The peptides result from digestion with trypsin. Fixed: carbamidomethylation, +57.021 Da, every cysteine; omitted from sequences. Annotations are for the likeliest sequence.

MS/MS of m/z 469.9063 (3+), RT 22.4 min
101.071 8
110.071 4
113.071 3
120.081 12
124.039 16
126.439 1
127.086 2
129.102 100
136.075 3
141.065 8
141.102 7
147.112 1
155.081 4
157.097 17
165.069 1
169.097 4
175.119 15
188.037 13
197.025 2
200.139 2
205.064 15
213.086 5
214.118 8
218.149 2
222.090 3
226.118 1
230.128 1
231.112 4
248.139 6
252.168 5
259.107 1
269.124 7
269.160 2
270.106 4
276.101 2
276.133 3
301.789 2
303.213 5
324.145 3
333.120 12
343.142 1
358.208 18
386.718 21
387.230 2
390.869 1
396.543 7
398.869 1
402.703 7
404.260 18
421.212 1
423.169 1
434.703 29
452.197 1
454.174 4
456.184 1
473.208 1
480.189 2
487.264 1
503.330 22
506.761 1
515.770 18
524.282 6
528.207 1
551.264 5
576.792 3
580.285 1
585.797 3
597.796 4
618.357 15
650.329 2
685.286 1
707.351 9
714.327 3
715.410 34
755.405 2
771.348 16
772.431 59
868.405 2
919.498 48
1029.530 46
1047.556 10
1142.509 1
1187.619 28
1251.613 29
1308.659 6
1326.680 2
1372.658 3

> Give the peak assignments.
129.102: a2 | 772.431: y7 | 919.498: y8 | 715.410: y6 | 1251.613: y11 | 1187.619: y11-CH4SO | 503.330: y4 | 386.718: y7(2+) | 404.260: y3 | 515.770: y9-NH3(2+) | 358.208: y6(2+) | 157.097: b2 | 618.357: y5 | 175.119: y1 | 205.064: int GM[+15.9949] | 120.081: imm(F) | 333.120: int GM[+15.9949]Q | 1047.556: y9 | 214.118: b3 | 101.071: imm(Q) | 248.139: int QF-CO | 524.282: y9(2+) | 252.168: y4(2+) | 303.213: y2 | 213.086: int PD | 270.106: int GPD | 597.796: y10(2+) | 155.081: int GP | 276.133: int QF | 387.230: y3-NH3 | 480.189: int GM[+15.9949]QF | 127.086: int GP-CO | 755.405: y7-NH3 | 276.101: int M[+15.9949]Q | 398.869: y10(3+) | 343.142: b4-H2O | 423.169: int M[+15.9949]QF

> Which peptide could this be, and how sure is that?
1. GVGM[+15.9949]QFGPDVTKR - 99%